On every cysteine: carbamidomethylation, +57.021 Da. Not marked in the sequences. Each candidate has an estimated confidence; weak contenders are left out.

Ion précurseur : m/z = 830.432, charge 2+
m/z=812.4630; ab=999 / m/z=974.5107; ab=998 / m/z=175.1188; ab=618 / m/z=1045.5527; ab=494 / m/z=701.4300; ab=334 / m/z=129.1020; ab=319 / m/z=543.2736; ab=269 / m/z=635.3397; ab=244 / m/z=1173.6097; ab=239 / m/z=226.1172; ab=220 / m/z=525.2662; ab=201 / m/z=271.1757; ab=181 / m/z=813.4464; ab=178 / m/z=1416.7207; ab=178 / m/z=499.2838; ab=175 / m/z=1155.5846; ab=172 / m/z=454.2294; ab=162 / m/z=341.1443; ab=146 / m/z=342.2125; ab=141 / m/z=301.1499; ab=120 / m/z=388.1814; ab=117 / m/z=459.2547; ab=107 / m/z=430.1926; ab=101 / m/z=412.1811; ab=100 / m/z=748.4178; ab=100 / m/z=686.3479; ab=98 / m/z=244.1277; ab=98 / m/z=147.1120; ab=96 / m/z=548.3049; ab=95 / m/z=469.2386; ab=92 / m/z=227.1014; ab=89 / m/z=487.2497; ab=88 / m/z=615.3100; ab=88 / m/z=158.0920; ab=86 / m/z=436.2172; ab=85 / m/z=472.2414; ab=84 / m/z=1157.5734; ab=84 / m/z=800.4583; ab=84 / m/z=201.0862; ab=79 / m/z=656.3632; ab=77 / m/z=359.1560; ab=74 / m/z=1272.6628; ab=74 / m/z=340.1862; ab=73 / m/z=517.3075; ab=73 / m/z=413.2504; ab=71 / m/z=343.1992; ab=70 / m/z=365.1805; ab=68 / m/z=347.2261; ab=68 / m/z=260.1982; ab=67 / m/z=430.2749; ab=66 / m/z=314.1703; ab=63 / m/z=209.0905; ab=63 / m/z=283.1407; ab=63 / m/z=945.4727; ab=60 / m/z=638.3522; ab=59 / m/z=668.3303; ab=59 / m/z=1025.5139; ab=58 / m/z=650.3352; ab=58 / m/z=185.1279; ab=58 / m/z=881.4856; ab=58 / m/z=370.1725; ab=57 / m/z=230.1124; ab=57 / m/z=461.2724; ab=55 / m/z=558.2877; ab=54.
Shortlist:
#1 DKGSVQAPEISSNSIK (very strong, 99%)
PTMs: none
Elemental formula: C69H118N20O27
Bonds covered: 13 of 15
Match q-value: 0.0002
Measured neutral mass: 1658.849 Da
Matched peaks:
y(1)-H2O	129.1020
y(1)	147.1120
b(2)-H2O	226.1172
b(2)-NH3	227.1014
b(2)	244.1277
y(2)	260.1982
b(3)-H2O	283.1407
b(3)	301.1499
internal-PEI	340.1862
y(3)	347.2261
b(4)-H2O	370.1725
b(4)	388.1814
a(5)	459.2547
y(4)	461.2724
b(5)-H2O	469.2386
b(5)	487.2497
y(5)	548.3049
b(6)	615.3100
y(6)	635.3397
b(7)-H2O	668.3303
b(7)	686.3479
y(7)	748.4178
y(9)	974.5107
b(10)	1025.5139
y(10)	1045.5527
y(11)-H2O	1155.5846
y(11)	1173.6097
y(12)	1272.6628
y(14)	1416.7207

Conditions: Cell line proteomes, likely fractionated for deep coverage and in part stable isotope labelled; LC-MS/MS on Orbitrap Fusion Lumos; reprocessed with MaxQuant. The peptides come from proteins digested with trypsin. Instrument used: Orbitrap Fusion Lumos.